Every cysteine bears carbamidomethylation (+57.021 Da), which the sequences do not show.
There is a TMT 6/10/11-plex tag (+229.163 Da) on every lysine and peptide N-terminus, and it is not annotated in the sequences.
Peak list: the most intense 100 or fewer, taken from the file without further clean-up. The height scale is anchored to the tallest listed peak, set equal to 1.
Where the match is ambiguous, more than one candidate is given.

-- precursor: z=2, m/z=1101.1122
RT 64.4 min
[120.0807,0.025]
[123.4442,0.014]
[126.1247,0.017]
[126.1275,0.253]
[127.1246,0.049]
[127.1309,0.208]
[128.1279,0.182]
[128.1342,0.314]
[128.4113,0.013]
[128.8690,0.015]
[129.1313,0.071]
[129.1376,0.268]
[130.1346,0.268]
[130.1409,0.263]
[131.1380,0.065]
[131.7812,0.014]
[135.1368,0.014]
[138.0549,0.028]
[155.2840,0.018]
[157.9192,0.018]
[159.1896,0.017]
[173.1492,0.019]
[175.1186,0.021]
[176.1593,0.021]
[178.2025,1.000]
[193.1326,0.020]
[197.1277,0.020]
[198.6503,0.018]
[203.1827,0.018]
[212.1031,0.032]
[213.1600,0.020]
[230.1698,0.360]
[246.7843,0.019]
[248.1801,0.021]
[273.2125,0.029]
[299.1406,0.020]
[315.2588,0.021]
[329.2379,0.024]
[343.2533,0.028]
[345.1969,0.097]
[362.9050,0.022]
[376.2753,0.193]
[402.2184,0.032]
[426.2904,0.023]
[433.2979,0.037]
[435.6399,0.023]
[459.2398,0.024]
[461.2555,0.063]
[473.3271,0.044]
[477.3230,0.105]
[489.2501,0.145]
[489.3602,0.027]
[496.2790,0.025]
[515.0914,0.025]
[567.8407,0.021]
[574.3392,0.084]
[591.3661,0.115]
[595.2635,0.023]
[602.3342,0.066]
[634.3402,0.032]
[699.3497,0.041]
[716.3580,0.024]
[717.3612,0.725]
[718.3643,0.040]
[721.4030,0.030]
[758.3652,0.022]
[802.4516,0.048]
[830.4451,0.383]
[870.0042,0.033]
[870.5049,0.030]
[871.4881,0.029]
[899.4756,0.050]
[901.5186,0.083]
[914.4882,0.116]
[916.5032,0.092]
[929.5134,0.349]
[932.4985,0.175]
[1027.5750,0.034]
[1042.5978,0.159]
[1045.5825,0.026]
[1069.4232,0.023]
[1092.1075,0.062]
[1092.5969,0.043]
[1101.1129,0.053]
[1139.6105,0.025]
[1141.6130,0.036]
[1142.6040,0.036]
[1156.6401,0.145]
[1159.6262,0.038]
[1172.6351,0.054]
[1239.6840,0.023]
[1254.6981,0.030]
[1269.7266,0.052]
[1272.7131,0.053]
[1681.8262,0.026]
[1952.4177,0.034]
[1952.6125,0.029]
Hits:
#1 DGSIDLVINLP(+15.99)NNNTK, possible
Observed mass: 2200.210 Da
Interpreted peaks: 717.3612 b5, 830.4451 b6, 230.1698 whole tag, 929.5134 b7, 128.1342 reporter ion, 130.1346 reporter ion, 129.1376 reporter ion, 130.1409 reporter ion, 126.1275 reporter ion, 127.1309 reporter ion, 376.2753 y1, 128.1279 reporter ion, 932.4985 y6, 1042.5978 b8, 1156.6401 b9, 489.2501 b3, 914.4882 y6-H2O, 591.3661 y3, 477.3230 y2, 345.1969 b1, 574.3392 y3-NH3, 901.5186 a7, 129.1313 reporter ion, 602.3342 b4, 131.1380 reporter ion, 461.2555 a3, 1092.1075 prec-H2O++, 1101.1129 prec++, 1272.7131 y9, 1269.7266 b10, 127.1246 reporter ion, 802.4516 a6, 699.3497 b5-H2O, 718.3643 b5 isotope, 1159.6262 y8, 1141.6130 y8-H2O, 1027.5750 y7-H2O, 402.2184 b2, 1254.6981 y9-H2O, 1045.5825 y7, 1139.6105 b9-NH3, 213.1600 internal LV, 126.1247 reporter ion

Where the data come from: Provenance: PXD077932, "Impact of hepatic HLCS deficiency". The sample analysed here came from Mus musculus. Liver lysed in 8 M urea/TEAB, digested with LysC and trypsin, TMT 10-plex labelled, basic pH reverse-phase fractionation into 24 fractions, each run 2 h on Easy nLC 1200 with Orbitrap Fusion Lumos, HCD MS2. Conditions of this sample: run type: fraction series; material: liver; genotype: Hlcs floxed; time: 24 h fasted; tmt mix: eGFP-injected control and iCre-injected Hlcs liver knockout; fraction: 5. The protein sample was treated with trypsin for digestion. Instrument: Orbitrap Fusion Lumos (fragmentation by HCD).